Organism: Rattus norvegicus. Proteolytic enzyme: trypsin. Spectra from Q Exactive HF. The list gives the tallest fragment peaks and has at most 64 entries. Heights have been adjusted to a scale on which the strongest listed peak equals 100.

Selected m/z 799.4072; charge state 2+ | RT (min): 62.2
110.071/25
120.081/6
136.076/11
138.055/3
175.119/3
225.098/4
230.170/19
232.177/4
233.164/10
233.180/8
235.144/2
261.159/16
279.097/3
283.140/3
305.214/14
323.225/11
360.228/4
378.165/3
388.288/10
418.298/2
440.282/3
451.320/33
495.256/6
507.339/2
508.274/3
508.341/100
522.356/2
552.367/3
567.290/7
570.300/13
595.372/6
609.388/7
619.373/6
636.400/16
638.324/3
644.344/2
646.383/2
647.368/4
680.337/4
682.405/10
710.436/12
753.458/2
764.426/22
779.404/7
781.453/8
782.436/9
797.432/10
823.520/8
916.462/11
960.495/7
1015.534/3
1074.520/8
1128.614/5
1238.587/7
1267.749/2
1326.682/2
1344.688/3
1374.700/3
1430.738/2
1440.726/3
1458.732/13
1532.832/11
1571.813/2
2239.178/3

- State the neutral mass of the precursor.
  From (m/z − 1.00728) × 2 we get 1596.800 Da.

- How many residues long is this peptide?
  The peptide has 11 residues.

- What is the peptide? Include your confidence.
  FLVYDYDSSGK(tmtpro) [firm, 99%]

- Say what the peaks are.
  120.08 immonium F | 136.08 immonium Y | 233.16 a2 | 261.16 b2 | 279.10 internal YD | 305.21 intact tag | 360.23 b3 | 378.17 internal VYD | 451.32 y1 | 508.34 y2 | 595.37 y3 | 638.32 b5 | 682.41 y4 | 797.43 y5 | 960.50 y6 | 1238.59 y8

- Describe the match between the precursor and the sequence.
  Taking 799.4071 as the calculated m/z, the error equals +0.1 ppm.